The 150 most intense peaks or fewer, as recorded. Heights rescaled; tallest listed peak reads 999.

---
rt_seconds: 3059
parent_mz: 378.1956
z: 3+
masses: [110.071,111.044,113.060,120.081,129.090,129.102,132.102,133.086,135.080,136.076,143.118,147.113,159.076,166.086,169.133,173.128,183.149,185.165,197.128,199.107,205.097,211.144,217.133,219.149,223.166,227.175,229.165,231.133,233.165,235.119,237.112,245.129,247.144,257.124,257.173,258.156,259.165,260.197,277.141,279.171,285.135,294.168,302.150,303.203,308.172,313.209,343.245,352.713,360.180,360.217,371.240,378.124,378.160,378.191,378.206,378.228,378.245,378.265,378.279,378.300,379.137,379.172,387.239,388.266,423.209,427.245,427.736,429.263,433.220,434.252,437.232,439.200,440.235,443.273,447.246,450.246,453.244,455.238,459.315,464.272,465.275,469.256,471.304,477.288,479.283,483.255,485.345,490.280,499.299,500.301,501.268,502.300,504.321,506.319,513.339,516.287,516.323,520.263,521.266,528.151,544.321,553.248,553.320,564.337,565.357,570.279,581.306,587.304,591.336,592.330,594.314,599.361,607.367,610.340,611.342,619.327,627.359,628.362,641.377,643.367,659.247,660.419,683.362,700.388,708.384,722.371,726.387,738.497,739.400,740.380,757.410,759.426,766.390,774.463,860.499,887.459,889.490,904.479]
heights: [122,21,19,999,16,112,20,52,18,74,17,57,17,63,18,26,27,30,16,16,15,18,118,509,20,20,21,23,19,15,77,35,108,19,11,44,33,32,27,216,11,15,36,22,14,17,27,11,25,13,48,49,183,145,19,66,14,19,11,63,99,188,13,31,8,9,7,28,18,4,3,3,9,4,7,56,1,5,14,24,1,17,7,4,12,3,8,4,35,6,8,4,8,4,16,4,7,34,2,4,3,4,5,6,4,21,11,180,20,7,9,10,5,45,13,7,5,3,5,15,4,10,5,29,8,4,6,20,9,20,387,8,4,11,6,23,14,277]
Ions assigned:
166.086: y1
450.246: y3
587.304: y4
700.388: y5
757.410: y6
904.479: y7
501.268: y8(2+)
433.220: y3-NH3
570.279: y4-NH3
683.362: y5-NH3
740.380: y6-NH3
887.459: y7-NH3
205.097: internal FG
217.133: internal PF-CO
245.129: internal PF
294.168: internal HR
302.150: internal PFG
308.172: internal GLH
455.238: internal FGLH
464.272: internal GLHR
110.071: immonium H
120.081: immonium F
465.275: internal GLHR+i
Proposed sequence: MPFGLHRQF - firm
Modifications: none
Monoisotopic mass: 1131.5648 Da
Precursor mass error: +0.2 ppm
Explained intensity: 42%
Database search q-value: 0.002
Source protein: DNA-directed RNA polymerase I subunit RPA1 (POLR1A, O95602)
Residues: 881-889
Taxon: Homo sapiens
Stretches of unproven order: R7-Q8

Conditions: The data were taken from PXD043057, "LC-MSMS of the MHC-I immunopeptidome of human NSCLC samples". Sample from Homo sapiens. Sample details: material: lung tumor tissue; clinical group: non-small cell lung carcinoma; extract: MHC class I immunoprecipitation (W6/32), eluted peptides. No protease step here; the peptides were measured undigested. For these measurements the instrument was orbitrap.